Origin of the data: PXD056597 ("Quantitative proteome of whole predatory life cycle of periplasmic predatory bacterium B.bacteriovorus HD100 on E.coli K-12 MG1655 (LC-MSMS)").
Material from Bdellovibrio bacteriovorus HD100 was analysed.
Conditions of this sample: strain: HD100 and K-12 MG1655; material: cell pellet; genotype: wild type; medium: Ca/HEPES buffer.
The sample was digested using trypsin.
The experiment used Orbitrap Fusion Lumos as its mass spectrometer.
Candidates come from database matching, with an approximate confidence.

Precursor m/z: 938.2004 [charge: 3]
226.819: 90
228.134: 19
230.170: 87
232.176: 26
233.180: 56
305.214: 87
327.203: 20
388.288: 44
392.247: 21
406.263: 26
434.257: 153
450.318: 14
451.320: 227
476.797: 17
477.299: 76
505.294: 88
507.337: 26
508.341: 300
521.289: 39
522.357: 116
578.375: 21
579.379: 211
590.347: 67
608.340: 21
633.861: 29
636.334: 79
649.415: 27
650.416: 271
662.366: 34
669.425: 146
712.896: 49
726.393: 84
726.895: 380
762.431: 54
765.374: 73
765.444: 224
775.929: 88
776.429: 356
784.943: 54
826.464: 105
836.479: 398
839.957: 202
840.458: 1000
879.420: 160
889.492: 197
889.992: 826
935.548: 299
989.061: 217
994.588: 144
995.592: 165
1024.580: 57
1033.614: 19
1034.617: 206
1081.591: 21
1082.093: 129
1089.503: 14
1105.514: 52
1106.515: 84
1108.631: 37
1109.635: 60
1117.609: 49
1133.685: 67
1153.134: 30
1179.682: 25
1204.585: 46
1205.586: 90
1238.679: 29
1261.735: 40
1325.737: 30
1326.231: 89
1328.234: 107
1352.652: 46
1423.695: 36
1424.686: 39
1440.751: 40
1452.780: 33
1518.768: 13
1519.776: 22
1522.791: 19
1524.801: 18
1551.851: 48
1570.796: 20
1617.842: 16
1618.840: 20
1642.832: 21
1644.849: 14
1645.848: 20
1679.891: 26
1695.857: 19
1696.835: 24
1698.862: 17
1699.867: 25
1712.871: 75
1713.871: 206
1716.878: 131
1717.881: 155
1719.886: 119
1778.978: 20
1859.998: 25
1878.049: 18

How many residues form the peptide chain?
19 residues in total.

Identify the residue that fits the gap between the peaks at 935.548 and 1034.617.
A residue mass of 99.068, that of valine (V), matches the observed gap of 99.069.

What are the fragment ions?
451.32  y(1)+ +K(+304.21)
508.34  y(2)+ +G
579.38  y(3)+ +A
650.42  y(4)+ +A
765.44  y(5)+ +D
836.48  y(6)+ +A
935.55  y(7)+ +V
1034.62  y(8)+ +V
1133.69  y(9)+ +V
1261.74  y(10)+ +Q
1860.00  y(16)+
392.25  b(1)+ +(+304.21)-S
521.29  b(2)+ +E
477.30  b(3)++ +K(+304.21)
1179.68  b(5)+ +PE
590.35  b(5)++
633.86  b(6)++ +S
1452.78  b(8)+ +GE
726.90  b(8)++
1551.85  b(9)+ +V
776.43  b(9)++
840.46  b(10)++ +Q
1778.98  b(11)+ +V
889.99  b(11)++
1878.05  b(12)+ +V
989.06  b(13)++ +V
1024.58  b(14)++ +A
1082.09  b(15)++ +D
1117.61  b(16)++ +A
1153.13  b(17)++ +A
1033.61  b(4)-NH3+
228.13  VQ internal
327.20  VQV internal
305.21  tag ion

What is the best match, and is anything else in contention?
(+304.21)-SEK(+304.21)PESGEVQVVVADAAGK(+304.21)
Conf.: 99%

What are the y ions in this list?
y1, y2, y3, y4, y5, y6, y7, y8, y9, y10 and y16.

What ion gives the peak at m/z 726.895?
What appears at m/z 726.895 is b(8)++, namely the first 8 residues (SEKPESGE), charge 2+.

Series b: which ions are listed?
b1, b2, b3, b5, b6, b8, b9, b10, b11, b12, b13, b14, b15, b16 and b17.

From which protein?
Protein translocase subunit SecD (secD, Q6MKZ2), residues 90 to 108.